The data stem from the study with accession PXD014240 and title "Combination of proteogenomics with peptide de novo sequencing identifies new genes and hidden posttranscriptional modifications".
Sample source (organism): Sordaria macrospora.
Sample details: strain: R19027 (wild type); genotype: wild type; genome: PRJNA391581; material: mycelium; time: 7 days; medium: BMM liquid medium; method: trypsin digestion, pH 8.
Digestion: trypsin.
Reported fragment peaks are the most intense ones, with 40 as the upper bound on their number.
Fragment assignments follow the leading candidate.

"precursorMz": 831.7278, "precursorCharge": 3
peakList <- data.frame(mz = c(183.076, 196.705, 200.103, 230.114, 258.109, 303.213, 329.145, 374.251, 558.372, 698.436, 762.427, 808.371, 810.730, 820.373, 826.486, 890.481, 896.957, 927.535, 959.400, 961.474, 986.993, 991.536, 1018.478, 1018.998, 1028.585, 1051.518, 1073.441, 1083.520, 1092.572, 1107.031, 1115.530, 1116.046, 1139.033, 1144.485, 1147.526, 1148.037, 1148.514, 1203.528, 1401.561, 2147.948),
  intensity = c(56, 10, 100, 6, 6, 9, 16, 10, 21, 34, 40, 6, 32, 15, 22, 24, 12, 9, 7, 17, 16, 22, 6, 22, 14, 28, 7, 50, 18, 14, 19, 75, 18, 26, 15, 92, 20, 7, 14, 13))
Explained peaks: y2 = 303.213, y3 = 374.251, y5 = 558.372, y7 = 762.427, y8 = 890.481, y9 = 991.536, y10 = 1092.572, y18^2 = 1018.478, y20^2 = 1147.526, b2 = 200.103, b3 = 329.145, b8 = 959.400, b10 = 1144.485, b12 = 1401.561, y8-CH4SO = 826.486, y9-CH4SO = 927.535, y10-CH4SO = 1028.585, y20-CH4SO^2 = 1115.530, y20-NH3^2 = 1139.033, b2-NH3 = 183.076, int(TQ) = 230.114, int(QE) = 258.109
ID: AQEEDETRGQQETTQGM(+15.99)ALARK
Probability: 99%
Alternatives: none
Monoisotopic mass: 2492.1561 Da
Matched intensity: 50%
Bonds covered: 12 of 21
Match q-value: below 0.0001
Order not shown by the fragments: A1-Q2, D5-R8, G9-Q10, Q11-E12, G16-M17, A18-L19, R21-K22